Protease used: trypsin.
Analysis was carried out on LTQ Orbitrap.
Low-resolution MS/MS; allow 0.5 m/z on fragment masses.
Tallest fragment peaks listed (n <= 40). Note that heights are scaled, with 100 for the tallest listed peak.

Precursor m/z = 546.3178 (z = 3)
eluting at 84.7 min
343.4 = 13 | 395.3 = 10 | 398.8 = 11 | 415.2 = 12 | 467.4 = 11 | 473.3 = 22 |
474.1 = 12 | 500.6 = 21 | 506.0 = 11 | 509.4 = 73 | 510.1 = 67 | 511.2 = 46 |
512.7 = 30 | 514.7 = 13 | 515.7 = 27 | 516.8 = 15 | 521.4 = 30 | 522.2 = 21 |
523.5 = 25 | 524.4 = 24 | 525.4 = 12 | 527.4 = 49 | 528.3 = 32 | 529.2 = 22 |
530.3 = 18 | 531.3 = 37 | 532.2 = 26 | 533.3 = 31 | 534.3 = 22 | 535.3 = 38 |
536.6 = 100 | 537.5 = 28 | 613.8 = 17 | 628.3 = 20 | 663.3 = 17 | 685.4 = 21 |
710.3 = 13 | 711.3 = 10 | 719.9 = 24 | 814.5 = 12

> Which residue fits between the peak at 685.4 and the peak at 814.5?
Gap of 129.1 observed, consistent with residue mass 129.0 for glutamate (E).

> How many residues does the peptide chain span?
The peptide has 16 residues.

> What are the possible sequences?
TPLVSVLLEGPPHSGK(+6.02)
How sure: 0.99

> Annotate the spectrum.
531.3 y5; 719.9 y14^2; 685.4 y7; 628.3 y6; 663.3 y13^2; 613.8 y12^2; 710.3 b7; 343.4 y7^2; 814.5 y8

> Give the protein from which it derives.
Vesicle-fusing ATPase (Nsf, P46460), residues 534 to 549.

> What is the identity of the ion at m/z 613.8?
m/z 613.8 is identified as y12^2, representing the last 12 residues (SVLLEGPPHSGK), charge 2+.